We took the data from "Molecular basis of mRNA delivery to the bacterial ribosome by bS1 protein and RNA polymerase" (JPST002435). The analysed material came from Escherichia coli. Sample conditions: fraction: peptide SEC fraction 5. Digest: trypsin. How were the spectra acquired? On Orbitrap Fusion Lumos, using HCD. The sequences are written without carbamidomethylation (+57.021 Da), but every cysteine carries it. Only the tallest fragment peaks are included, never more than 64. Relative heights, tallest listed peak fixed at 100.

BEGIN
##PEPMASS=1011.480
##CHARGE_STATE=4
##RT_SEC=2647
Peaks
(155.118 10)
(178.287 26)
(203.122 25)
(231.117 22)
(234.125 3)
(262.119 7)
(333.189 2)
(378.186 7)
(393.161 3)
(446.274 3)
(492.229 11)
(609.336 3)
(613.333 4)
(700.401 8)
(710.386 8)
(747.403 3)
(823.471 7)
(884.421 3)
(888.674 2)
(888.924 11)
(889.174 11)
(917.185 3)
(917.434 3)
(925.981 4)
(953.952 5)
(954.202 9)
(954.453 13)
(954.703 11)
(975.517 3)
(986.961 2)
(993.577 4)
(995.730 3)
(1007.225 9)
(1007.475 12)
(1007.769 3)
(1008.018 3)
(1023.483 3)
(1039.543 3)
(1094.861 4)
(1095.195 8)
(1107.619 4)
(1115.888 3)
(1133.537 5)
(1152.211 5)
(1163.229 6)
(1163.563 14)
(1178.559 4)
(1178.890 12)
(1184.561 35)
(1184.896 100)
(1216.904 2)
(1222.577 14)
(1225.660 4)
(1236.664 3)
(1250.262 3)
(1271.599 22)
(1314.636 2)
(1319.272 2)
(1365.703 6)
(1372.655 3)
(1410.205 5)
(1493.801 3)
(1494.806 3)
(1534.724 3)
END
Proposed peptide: VMFNPGDTITSHDGW[+31.9898]QM[+15.9949]QVEEVKEENGLLTYIGTR (prob. 85%)
Modified residues: dioxidation on W15 and oxidation on M17
Formula: C174H268N46O61S2
Calculated mass: 4041.8724 Da
Matched intensity: 73%
Protein's organism: Escherichia coli
Order taken from the database: V1-M2, G6-D7, T8-I9, T10-D13, G14-M17, E20-V22, G27-L28, G33-R35
Ions assigned: 203.12 is a2, 231.12 is b2, 234.13 is int FN-28, 262.12 is int FN, 333.19 is y3, 378.19 is b3, 393.16 is int MFN, 446.27 is y4, 492.23 is b4, 609.34 is y5, 710.39 is y6, 747.40 is y13^2+, 823.47 is y7, 917.19 is y32^4+, 917.43 is y32^4+ isotope, 925.98 is y16^2+, 953.95 is y33^4+, 954.20 is y33^4+ isotope, 954.45 is y33^4+ 2nd isotope, 954.70 is y33^4+ 3rd isotope, 975.52 is y17^2+, 993.58 is y9, 1007.23 is prec-17^4+, 1007.48 is prec-17^4+ isotope, 1023.48 is y26^3+, 1039.54 is y18^2+, 1094.86 is y28^3+, 1095.20 is y28^3+ isotope, 1107.62 is y10, 1152.21 is y30^3+, 1184.56 is y31^3+, 1184.90 is y31^3+ isotope, 1222.58 is y32^3+, 1236.66 is y11, 1271.60 is y33^3+, 1314.64 is y22^2+, 1365.70 is y12, 1493.80 is y13, 1494.81 is y13 isotope, 1534.72 is y26^2+